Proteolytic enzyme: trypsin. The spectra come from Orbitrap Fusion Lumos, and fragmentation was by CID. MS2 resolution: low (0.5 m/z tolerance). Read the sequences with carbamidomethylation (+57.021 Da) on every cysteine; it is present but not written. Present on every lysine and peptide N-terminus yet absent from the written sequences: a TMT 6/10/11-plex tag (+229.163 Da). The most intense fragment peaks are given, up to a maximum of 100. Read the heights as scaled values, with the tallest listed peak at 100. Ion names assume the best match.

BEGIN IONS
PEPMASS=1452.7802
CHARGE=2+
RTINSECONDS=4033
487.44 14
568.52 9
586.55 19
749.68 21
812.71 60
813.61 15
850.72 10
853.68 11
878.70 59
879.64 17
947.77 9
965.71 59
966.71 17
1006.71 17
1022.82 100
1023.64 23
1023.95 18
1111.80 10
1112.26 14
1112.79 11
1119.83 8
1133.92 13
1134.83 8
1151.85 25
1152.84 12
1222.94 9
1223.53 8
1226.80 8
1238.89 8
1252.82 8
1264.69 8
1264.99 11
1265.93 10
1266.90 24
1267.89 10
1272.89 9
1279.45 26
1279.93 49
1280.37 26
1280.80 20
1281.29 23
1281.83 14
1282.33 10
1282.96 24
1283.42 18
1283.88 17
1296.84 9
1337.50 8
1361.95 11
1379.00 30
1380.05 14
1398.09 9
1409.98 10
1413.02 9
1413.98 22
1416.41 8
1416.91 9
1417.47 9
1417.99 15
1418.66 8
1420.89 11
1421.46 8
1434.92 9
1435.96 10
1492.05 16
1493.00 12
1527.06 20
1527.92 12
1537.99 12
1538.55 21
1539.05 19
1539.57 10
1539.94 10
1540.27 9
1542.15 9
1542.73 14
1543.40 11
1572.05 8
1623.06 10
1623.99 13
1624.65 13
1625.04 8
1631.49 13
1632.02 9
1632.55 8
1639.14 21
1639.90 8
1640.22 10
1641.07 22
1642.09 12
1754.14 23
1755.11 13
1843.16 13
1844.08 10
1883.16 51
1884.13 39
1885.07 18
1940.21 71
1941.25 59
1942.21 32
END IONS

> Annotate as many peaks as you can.
812.71 → y8
1022.82 → y10 +PI
1151.85 → y11 +E
1264.99 → y12 +L
1379.00 → y13 +N
1492.05 → y14 +L
1639.14 → y15 +F
1843.16 → y17 +GF
1940.21 → y18 +P
487.44 → b3 +VAS
586.55 → b4 +V
749.68 → b5 +Y
878.70 → b6 +E
965.71 → b7 +S
1119.83 → b9 +PG
1266.90 → b10 +F
1413.98 → b11 +F
1527.06 → b12 +L
1641.07 → b13 +N
1754.14 → b14 +L
1883.16 → b15 +E
1361.95 → y13-17
1279.93 → y24-18^2
568.52 → b4-18
947.77 → b7-18
1623.06 → b13-18
1623.99 → b13-17
850.72 → a6
1238.89 → a10
813.61 → y8 isotope
879.64 → b6 isotope
966.71 → b7 isotope
1023.64 → y10 isotope
1152.84 → y11 isotope
1265.93 → y12 isotope
1267.89 → b10 isotope
1380.05 → y13 isotope
1493.00 → y14 isotope
1527.92 → b12 isotope
1642.09 → b13 isotope
1755.11 → b14 isotope
1844.08 → y17 isotope
1884.13 → b15 isotope
1941.25 → y18 isotope

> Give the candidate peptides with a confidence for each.
1. VASVYESPGFFLNLEPIPGALDALR | 99%

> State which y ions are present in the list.
y8, y10, y11, y12, y13, y14, y15, y17 and y18.

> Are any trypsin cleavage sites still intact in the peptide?
None.